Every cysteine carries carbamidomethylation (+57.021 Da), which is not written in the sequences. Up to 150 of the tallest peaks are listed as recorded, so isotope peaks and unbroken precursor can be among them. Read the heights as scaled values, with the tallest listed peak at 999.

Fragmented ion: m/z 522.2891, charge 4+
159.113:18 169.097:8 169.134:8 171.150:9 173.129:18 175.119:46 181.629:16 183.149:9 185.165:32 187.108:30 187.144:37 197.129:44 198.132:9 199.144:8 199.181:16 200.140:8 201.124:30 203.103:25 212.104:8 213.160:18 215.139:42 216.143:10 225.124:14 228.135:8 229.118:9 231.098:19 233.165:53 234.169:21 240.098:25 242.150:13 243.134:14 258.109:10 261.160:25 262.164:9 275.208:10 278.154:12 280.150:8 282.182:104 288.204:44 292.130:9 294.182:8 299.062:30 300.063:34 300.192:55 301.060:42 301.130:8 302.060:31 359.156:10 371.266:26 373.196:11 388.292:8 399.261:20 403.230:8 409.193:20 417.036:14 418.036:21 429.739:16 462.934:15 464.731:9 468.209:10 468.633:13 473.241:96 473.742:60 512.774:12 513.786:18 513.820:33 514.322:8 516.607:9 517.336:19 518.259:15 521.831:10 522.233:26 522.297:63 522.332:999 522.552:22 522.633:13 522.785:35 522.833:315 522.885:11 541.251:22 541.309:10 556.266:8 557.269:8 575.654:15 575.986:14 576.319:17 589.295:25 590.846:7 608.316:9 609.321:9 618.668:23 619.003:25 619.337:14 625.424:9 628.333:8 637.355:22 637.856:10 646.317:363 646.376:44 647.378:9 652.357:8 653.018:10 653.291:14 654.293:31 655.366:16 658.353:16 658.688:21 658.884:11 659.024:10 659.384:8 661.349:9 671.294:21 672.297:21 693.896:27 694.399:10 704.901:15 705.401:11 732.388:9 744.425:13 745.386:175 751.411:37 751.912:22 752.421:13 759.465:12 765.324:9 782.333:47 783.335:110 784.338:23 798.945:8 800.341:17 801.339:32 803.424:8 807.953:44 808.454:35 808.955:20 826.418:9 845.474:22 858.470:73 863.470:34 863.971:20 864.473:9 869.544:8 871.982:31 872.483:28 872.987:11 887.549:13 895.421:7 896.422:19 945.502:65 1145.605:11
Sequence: LTEQLDLKEEQIEELKK
Assignment confidence: near certain, 99%
Also possible: none in contention
Mods: none | Elemental formula: C91H156N22O33 | Calculated mass: 2085.1205 Da | Precursor mass error: +3.2 ppm | Cleavages seen: 13 of 16 | Neutral mass: 2085.127 Da | Residues whose order the peaks leave open: E9-Q11
Assigned peaks: 275.208 = y(2) +KK | 388.292 = y(3) +L | 517.336 = y(4) +E | 646.376 = y(5) +E | 759.465 = y(6) +I | 1145.605 = y(9) +EEQ | 637.355 = y(10)++ +K | 693.896 = y(11)++ +L | 462.934 = y(11)+++ | 751.411 = y(12)++ +D | 807.953 = y(13)++ +L | 871.982 = y(14)++ +Q | 658.353 = y(16)+++ +TE | 215.139 = b(2) +LT | 371.266 = y(3)-NH3 | 798.945 = y(13)-H2O++ | 863.470 = y(14)-NH3++ | 197.129 = b(2)-H2O | 187.144 = a(2) | 198.132 = b(2)-H2O 13C | 216.143 = b(2) 13C | 637.856 = y(10)++ 13C | 647.378 = y(5) 13C | 658.688 = y(16)+++ 13C | 659.024 = y(16)+++ 13C2 | 694.399 = y(11)++ 13C | 751.912 = y(12)++ 13C | 808.454 = y(13)++ 13C | 808.955 = y(13)++ 13C2 | 863.971 = y(14)-NH3++ 13C | 864.473 = y(14)-NH3++ 13C2 | 872.483 = y(14)++ 13C | 872.987 = y(14)++ 13C2

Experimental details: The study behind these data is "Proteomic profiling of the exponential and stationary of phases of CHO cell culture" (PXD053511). The material is from Cricetulus griseus. The sample: strain: CHO-K1GS (non-antibody producing); material: cell pellet; medium: CD FortiCHO with 4 mM L-glutamine; treatment: cycloheximide before harvest; dose: 100 µg/ml for 5 min; time: 96 h (exponential phase). Proteolysis was carried out with trypsin. MS2 spectra: HCD, acquired on Orbitrap Eclipse.